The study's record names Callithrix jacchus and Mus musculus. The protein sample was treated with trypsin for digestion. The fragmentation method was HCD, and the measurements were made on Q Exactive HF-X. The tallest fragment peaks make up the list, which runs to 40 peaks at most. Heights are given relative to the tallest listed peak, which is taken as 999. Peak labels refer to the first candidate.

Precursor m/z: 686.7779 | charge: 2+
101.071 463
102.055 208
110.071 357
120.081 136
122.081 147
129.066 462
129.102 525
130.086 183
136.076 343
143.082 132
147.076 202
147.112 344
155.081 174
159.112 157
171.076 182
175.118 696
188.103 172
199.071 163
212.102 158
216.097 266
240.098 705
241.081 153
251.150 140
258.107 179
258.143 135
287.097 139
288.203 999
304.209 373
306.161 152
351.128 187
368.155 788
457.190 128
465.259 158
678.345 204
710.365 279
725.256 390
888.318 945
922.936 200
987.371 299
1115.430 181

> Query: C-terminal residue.
Arginine, R.

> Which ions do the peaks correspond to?
175.118 y1 +R
306.161 y2 +M
725.256 y5 +C(+58.01)EE
888.318 y6 +Y
1115.430 y8 +QV
258.107 b2 +EQ
240.098 b2-H2O
241.081 b2-NH3
368.155 b3-H2O
102.055 a1
101.071 immonium Q
136.076 immonium Y

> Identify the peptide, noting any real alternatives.
  EQQVYC(+58.01)EEMR (confidence 0.99)

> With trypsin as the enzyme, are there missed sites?
None were missed.

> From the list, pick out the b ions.
b2.

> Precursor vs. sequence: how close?
Theoretical m/z 686.7790; mass error -1.6 ppm.

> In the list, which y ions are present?
y1, y2, y5, y6 and y8.